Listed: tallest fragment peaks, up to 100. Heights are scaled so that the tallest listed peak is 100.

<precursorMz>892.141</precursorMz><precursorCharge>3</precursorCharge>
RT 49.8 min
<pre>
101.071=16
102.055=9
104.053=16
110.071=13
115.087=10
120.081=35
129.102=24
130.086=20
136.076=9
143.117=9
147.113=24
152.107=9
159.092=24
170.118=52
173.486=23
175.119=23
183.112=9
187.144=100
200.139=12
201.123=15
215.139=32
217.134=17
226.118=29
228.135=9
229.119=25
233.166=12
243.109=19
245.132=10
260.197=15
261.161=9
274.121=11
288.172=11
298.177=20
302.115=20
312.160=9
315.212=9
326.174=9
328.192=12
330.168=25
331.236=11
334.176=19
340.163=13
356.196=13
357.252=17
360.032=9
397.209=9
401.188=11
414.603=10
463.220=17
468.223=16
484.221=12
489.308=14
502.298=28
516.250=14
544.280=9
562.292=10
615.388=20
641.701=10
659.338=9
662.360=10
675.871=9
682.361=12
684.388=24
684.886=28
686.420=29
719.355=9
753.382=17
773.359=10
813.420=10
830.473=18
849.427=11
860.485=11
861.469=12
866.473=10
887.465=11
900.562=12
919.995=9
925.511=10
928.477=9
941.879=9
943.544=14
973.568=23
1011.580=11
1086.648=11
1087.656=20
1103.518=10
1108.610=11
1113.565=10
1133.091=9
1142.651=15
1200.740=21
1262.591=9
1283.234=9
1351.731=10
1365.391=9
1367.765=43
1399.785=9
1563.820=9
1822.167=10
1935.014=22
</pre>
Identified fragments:
m/z 101.071: Imm-Q
m/z 102.055: Imm-E
m/z 104.053: Imm-M
m/z 120.081: Imm-F
m/z 129.102: y1-H2O
m/z 130.086: y1-NH3
m/z 147.113: y1
m/z 159.092: Imm-W
m/z 187.144: a2
m/z 215.139: b2
m/z 243.109: int. GNA
m/z 260.197: y2
m/z 312.160: b3-H2O
m/z 330.168: b3
m/z 331.236: y3
m/z 334.176: int. VSF
m/z 340.163: int. PQN
m/z 356.196: int. AIGN
m/z 463.220: int. SFVE
m/z 468.223: int. PQNQ
m/z 502.298: y5
m/z 516.250: b4
m/z 615.388: y6
m/z 675.871: y12-NH3(2+)
m/z 684.388: y12(2+)
m/z 684.886: y12(2+) iso1
m/z 686.420: y7
m/z 849.427: b7
m/z 900.562: y8
m/z 1011.580: y9-NH3
m/z 1142.651: y10
m/z 1367.765: y12
Leading candidate: TIDWVSFVEVMPQNQK(hib)AIGNALK
Probability correct: 90%
Formula: C121H192N30O36S
Explained intensity: 44%
Bond coverage: 13 of 22
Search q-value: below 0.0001
Protein: ATP synthase peripheral stalk subunit d, mitochondrial (Atp5pd, Q9DCX2)
Residues: 10-32

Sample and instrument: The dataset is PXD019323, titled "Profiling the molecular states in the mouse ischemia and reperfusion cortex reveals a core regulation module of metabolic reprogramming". The specimen is from Mus musculus. The protease here was trypsin. The spectra come from Q Exactive Plus, and fragmentation was by HCD.